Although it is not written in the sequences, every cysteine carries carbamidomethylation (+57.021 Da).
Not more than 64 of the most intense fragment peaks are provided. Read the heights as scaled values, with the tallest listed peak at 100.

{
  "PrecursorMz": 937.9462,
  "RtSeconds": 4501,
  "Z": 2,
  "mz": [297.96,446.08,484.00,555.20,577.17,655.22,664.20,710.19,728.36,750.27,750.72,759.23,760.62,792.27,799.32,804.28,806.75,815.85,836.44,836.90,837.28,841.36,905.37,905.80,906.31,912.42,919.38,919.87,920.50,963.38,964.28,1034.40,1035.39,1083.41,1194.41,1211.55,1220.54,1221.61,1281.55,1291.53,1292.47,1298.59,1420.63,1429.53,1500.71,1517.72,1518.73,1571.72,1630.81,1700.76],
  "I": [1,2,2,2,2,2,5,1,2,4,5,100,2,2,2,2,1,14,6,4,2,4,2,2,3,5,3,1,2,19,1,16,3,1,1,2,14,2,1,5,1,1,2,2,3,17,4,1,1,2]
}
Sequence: MLIPEAWAGNQSMAAER (99%)
Modified residues: none
Molecular formula: C80H127N23O25S2
Bond coverage: 14 of 16
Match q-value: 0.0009
Precursor neutral mass: 1873.878 Da
Order not fixed by the main ion series: M1-L2, P4-E5
Matched peaks: 446.08 y4, 664.20 y6, 792.27 y7, 906.31 y8, 963.38 y9, 1034.40 y10, 1220.54 y11, 1291.53 y12, 1517.72 y14, 759.23 y14++, 815.85 y15++, 841.36 b7, 912.42 b8, 1211.55 b11, 1298.59 b12, 1500.71 b14, 1571.72 b15, 1700.76 b16, 750.27 y14-H2O++, 1281.55 b12-NH3, 964.28 y9 13C, 1035.39 y10 13C, 1221.61 y11 13C, 1292.47 y12 13C, 1518.73 y14 13C

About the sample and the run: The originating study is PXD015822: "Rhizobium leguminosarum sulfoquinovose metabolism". Organism of origin: Rhizobium cf. leguminosarum. Recorded for this sample: material: whole cell lysate; treatment: sulfoquinovose. The digest was prepared with trypsin. The measurements used LTQ Orbitrap Elite as the mass spectrometer and CID for fragmentation. Low-resolution MS/MS; allow 0.5 m/z on fragment masses.